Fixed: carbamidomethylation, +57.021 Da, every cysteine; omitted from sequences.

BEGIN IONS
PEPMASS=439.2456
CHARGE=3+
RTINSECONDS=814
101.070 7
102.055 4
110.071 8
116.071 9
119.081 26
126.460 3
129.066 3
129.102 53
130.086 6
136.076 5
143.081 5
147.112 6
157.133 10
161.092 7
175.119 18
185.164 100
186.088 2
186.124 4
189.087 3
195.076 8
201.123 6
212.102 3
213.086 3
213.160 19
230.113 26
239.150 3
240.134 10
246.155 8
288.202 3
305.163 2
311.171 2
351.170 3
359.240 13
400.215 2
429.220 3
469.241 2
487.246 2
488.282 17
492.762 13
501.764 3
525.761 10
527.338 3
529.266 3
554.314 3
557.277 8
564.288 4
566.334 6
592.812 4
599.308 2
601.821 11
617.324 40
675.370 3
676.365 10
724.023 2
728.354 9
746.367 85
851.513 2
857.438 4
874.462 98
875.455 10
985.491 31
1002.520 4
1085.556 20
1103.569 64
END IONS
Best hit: LVTQKEEELAR
ID confidence: 0.99
PTMs: none | Chemical formula: C56H98N16O20 | Calculated monoisotopic mass: 1314.7143 Da | Intensity explained: 71% | Cleavages seen: 10 of 10 | Source protein: ethanolamine-phosphate cytidylyltransferase (SMACR_05597, A0A8S8ZIR5) | Residues: 263-273 | Organism: Sordaria macrospora | Observed mass: 1314.715 Da
Fragment assignments: 185.164 a2; 874.462 y7; 746.367 y6; 1103.569 y9; 617.324 y5; 985.491 y8-NH3; 230.113 int. TQ; 1085.556 y9-H2O; 213.160 b2; 175.119 y1; 488.282 y4; 359.240 y3; 492.762 y8-H2O²⁺; 601.821 y10²⁺; 728.354 y6-H2O; 246.155 y2; 101.070 imm. Q; 201.123 int. VT; 592.812 y10-H2O²⁺; 102.055 imm. E; 857.438 y7-NH3; 1002.520 y8; 501.764 y8²⁺; 429.220 y7-NH3²⁺; 212.102 int. TQ-H2O; 599.308 y5-H2O

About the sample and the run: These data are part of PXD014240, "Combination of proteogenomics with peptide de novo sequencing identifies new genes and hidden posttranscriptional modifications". Sample origin: Sordaria macrospora. Protein cleavage by trypsin.